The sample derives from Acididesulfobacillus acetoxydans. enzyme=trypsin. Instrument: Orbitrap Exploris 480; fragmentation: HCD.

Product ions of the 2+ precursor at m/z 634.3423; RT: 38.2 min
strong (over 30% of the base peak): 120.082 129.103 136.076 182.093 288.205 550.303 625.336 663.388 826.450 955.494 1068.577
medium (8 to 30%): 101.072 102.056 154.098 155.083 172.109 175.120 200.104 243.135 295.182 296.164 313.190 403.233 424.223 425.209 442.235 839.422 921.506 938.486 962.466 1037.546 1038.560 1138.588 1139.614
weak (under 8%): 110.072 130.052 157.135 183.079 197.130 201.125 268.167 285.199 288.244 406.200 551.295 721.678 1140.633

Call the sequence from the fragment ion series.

From precursor m/z 634.3423 and charge 2+, the neutral mass comes to 1266.670 Da.

The y series is read from the C-terminus and starts from water plus a proton (19.018):
y1 175.120: +156.102 = R
y2 288.205: +113.085 = L/I
y3 403.233: +115.028 = D
y4 550.303: +147.070 = F
y5 663.388: +113.085 = L/I
y6 826.450: +163.062 = Y
y7 955.494: +129.044 = E
y8 1068.577: +113.083 = L/I
y9 1139.614: +71.037 = A
Remainder from the last y ion to MH+: 128.06 = Q

The b ladder begins at 1.007 (a proton) and is read from the N-terminus:
b2 200.104: +199.097 = a gap consistent with A + Q
b3 313.190: +113.086 = L/I
b4 442.235: +129.045 = E

The peptide matched here is QALEYLFDLR; its mass is calculated as 1266.661 Da. The ladders do not distinguish L from I.

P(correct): 99%
Fragment ions: 175.12 -> y1, 288.21 -> y2, 403.23 -> y3, 550.30 -> y4, 663.39 -> y5, 826.45 -> y6, 955.49 -> y7, 1068.58 -> y8, 1139.61 -> y9, 200.10 -> b2, 313.19 -> b3, 442.24 -> b4, 182.09 -> b2-H2O, 183.08 -> b2-NH3, 295.18 -> b3-H2O, 296.16 -> b3-NH3, 424.22 -> b4-H2O, 425.21 -> b4-NH3, 962.47 -> b8-H2O, 101.07 -> a1, 172.11 -> a2, 625.34 -> parent-H2O^2, 243.14 -> internal-LE, 406.20 -> internal-LEY, 102.06 -> E immonium, 120.08 -> F immonium, 136.08 -> Y immonium